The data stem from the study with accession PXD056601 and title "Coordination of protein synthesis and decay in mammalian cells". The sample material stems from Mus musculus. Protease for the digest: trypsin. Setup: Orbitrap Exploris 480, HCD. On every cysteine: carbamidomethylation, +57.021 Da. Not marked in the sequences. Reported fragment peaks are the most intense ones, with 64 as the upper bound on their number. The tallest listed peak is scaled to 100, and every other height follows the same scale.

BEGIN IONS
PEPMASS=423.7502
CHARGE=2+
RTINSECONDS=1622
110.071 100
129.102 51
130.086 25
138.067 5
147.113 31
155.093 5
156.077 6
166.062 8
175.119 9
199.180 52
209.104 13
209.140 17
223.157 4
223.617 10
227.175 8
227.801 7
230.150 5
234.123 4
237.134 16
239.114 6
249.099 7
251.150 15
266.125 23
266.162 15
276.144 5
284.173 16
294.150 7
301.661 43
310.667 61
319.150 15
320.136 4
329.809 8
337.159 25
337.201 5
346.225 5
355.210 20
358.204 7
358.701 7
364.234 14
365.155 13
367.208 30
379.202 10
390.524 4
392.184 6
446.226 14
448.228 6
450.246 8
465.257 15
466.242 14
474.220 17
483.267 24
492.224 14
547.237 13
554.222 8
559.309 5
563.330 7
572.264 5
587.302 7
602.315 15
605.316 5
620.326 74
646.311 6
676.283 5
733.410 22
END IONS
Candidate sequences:
#1 ILHQAHK, 0.99
Modified residues: none
Molecular formula: C38H63N13O9
Calculated monoisotopic mass: 845.4872 Da
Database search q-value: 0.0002
Precursor neutral mass: 845.486 Da
Peak annotations:
  110.071 imm. H
  129.102 y1-H2O+
  130.086 y1-NH3+
  147.113 y1+
  199.180 a2+
  209.104 internal-AH
  223.157 internal-LH-CO
  227.175 b2+
  251.150 internal-LH
  266.125 internal-HQ
  266.162 y2-H2O+
  284.173 y2+
  310.667 y5++
  337.201 y3-H2O+
  346.225 b3-H2O+
  355.210 y3+
  364.234 b3+
  367.208 y6++
  450.246 internal-LHQA
  465.257 y4-H2O+
  466.242 y4-NH3+
  474.220 internal-HQAH
  483.267 y4+
  563.330 b5+
  620.326 y5+
  733.410 y6+